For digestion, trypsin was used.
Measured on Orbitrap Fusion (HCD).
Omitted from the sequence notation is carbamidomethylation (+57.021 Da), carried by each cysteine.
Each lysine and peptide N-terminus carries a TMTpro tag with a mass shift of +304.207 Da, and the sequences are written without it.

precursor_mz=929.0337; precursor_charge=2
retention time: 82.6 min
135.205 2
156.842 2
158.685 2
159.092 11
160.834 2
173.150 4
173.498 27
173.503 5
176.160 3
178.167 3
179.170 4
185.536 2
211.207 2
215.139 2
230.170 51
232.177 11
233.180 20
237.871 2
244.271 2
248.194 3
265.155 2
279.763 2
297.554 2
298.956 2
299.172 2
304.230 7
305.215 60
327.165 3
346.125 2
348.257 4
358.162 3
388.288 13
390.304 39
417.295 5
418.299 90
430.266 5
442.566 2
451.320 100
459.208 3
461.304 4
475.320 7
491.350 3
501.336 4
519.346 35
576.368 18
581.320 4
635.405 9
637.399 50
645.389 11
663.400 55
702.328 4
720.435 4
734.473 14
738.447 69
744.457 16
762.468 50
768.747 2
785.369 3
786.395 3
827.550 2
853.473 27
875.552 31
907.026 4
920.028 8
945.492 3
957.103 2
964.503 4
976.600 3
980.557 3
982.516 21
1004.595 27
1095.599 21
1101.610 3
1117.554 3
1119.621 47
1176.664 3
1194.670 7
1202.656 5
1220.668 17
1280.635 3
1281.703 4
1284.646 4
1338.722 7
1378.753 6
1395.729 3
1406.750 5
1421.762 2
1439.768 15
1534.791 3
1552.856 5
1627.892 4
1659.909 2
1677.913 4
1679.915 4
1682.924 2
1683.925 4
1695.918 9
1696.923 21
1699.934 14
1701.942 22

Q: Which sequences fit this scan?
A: LTGSVLEDTWK (high)

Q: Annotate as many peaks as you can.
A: 451.320 y1, 637.399 y2, 738.447 y3, 853.473 y4, 982.516 y5, 1095.599 y6, 1194.670 y7, 1281.703 y8, 1338.722 y9, 1439.768 y10, 418.299 b1, 519.346 b2, 576.368 b3, 663.400 b4, 762.468 b5, 875.552 b6, 1004.595 b7, 1119.621 b8, 1220.668 b9, 1406.750 b10, 720.435 y3-H2O, 964.503 y5-H2O, 1176.664 y7-H2O, 1421.762 y10-H2O, 501.336 b2-H2O, 645.389 b4-H2O, 744.457 b5-H2O, 1101.610 b8-H2O, 1202.656 b9-H2O, 390.304 a1, 491.350 a2, 635.405 a4, 734.473 a5, 976.600 a7, 1378.753 a10, 920.028 p-H2O++, 346.125 internal-EDT, 358.162 internal-LED, 459.208 internal-LEDT, 159.092 imm. W, 305.215 cleaved tag